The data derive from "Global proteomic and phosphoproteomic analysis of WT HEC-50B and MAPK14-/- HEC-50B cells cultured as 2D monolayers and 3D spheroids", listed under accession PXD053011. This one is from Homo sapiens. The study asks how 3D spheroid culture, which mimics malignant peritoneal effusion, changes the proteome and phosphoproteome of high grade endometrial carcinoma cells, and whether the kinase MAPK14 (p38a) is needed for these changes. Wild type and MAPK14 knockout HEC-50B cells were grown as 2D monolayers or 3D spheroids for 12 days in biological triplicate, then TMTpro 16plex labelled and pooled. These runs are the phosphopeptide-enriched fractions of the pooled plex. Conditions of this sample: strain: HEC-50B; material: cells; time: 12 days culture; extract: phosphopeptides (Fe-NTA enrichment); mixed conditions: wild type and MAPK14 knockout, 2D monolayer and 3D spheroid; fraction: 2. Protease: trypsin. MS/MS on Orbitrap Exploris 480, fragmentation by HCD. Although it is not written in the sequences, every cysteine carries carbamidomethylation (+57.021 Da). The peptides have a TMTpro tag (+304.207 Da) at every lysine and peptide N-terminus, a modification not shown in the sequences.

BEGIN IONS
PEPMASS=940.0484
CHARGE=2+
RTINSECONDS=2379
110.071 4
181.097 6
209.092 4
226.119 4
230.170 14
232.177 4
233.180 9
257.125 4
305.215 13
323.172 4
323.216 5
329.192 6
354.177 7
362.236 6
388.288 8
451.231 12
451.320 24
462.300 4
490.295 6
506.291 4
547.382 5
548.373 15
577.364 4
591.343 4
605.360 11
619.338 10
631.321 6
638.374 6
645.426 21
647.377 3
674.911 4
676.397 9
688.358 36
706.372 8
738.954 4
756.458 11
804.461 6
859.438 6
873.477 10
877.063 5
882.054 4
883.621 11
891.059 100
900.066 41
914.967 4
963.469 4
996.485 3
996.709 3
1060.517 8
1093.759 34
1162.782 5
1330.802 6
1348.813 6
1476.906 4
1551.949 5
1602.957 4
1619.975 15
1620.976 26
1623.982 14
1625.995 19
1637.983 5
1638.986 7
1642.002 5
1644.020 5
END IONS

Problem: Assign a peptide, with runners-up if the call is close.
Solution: GQES[Phospho]PLKK [0.99]

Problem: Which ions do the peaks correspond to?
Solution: y1 (451.320), y2 (883.621), y3 (996.709), y4 (1093.759), y4^2 (547.382), b1 (362.236), b2 (490.295), b3 (619.338), y5-H3PO4 (1162.782), b4-H3PO4 (688.358), b7-H3PO4 (1330.802), b7-NH3^2 (706.372), a2 (462.300), a3 (591.343), precursor-H3PO4^2 (891.059), cleaved tag (305.215)

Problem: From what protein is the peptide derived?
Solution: Phosphatidylinositide phosphatase SAC2 (INPP5F, Q9Y2H2), residues 932 to 939.

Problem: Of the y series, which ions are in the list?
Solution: y1, y2, y3 and y4.